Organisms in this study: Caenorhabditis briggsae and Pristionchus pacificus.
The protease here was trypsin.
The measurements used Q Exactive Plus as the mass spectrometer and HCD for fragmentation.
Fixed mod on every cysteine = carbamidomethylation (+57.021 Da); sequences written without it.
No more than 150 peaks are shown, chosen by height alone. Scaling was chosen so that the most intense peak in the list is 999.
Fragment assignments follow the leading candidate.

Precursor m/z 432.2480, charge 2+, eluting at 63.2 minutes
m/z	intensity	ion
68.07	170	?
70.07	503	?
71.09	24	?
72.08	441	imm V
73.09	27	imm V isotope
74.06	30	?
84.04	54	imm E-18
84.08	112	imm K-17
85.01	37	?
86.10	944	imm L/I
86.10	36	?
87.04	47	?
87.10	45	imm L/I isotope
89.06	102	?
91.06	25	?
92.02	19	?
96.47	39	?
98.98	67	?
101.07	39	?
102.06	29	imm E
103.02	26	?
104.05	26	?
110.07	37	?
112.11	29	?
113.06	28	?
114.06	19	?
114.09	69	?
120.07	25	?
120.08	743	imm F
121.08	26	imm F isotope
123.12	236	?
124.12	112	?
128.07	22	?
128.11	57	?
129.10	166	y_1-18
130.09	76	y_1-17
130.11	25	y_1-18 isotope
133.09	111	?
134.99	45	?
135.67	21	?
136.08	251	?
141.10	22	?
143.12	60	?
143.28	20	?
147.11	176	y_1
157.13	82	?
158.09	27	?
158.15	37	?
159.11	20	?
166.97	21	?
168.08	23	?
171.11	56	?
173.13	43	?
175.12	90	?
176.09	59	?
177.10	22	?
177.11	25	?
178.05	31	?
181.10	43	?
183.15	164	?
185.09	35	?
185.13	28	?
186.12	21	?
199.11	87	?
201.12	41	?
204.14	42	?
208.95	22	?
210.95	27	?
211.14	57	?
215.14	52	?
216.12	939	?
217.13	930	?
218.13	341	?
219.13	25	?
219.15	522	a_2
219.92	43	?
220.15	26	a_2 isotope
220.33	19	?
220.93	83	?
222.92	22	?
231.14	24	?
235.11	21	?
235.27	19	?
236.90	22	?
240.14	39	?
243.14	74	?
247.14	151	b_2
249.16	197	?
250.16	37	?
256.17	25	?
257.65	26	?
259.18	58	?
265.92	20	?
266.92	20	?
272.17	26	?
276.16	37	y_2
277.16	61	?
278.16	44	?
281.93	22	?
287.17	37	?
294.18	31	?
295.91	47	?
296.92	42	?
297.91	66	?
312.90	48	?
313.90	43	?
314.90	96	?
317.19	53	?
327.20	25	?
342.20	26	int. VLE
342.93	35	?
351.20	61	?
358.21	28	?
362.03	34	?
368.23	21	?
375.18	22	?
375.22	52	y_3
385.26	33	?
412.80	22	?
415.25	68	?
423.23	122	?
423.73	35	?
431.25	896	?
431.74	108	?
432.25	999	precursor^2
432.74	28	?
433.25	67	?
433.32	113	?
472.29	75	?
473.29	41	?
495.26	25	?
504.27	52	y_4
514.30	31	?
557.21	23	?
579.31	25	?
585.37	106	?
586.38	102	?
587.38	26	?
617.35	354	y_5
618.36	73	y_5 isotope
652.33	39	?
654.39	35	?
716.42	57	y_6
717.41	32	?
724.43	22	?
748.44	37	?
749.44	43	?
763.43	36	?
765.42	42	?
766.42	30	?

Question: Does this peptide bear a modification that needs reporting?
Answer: The answer is no.

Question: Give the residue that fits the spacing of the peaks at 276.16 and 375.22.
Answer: The gap comes to 99.06. The residue that fits is valine (V), residue mass 99.07.

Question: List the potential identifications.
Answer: FVLEVEK
Confidence: very strong, 99%

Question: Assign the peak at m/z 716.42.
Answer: The ion observed at m/z 716.42 is y_6. It represents the last 6 residues (VLEVEK), charge 1+.

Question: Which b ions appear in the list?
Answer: b2.